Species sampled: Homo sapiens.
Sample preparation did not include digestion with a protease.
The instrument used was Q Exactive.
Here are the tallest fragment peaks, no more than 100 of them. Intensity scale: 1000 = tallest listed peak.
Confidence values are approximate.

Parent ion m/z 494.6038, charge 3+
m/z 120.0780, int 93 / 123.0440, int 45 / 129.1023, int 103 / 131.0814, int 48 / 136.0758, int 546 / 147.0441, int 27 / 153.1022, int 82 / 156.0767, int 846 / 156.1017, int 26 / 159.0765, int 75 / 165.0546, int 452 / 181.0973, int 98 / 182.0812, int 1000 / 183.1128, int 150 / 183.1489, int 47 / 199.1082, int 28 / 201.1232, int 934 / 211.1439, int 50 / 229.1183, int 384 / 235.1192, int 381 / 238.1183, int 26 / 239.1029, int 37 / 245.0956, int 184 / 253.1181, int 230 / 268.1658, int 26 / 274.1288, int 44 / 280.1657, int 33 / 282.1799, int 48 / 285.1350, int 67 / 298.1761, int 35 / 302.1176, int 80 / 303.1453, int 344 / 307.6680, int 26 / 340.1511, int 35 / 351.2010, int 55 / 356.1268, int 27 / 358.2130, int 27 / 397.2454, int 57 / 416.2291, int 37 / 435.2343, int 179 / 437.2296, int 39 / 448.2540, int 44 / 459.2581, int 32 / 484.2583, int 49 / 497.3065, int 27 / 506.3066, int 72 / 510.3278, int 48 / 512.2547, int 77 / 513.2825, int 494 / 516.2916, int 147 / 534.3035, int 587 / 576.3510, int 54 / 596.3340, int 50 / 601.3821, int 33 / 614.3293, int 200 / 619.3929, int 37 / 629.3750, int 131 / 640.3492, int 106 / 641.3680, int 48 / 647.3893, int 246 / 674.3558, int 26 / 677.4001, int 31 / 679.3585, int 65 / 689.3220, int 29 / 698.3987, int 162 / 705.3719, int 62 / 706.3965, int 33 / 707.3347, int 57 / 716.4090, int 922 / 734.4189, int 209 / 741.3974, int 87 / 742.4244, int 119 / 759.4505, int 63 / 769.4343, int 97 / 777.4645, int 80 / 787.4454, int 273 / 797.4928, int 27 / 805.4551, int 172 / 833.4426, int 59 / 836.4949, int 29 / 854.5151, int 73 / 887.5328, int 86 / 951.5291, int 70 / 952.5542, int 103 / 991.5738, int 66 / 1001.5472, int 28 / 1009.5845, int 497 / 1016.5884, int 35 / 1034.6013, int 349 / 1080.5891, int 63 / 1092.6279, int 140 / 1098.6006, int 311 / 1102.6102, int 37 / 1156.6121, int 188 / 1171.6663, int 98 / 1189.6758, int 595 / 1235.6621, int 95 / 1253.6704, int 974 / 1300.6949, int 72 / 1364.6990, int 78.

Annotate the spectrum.
y1 +H (156.0767) | y2 +F (303.1453) | y3 +L (416.2291) | y4 +P (513.2825) | y5 +T (614.3293) | y5 2+ (307.6680) | y6 +K (742.4244) | y8 +PL (952.5542) | y9 +G (1009.5845) | y10 +M[Oxidation] (1156.6121) | y11 +P (1253.6704) | b2 +VE (229.1183) | y2-H2O (285.1350) | y9-H2O (991.5738) | y11-CH4SO (1189.6758) | y11-H2O (1235.6621) | y12-H2O (1364.6990) | a2 (201.1232) | a3 (298.1761) | parent 2+ (741.3974) | internal GPL (268.1658) | internal PM[Oxidation]G (302.1176) | internal PLF (358.2130) | internal TPLF (459.2581) | internal PM[Oxidation]GPL (512.2547) | internal PM[Oxidation]GPLK (640.3492)

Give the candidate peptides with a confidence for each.
#1 VEPM[Oxidation]GPLKTPLFH - confident
Apparently also in the isolation window: HPTVVISAY, 2+, precursor 493.77. Ions: y1 (182.0812) | b2 (235.1192) | y2 (253.1181) | y3 (340.1511) | b4 (435.2343) | b5 (534.3035) | b6 (647.3893) | b7 (734.4189) | b8 (805.4551)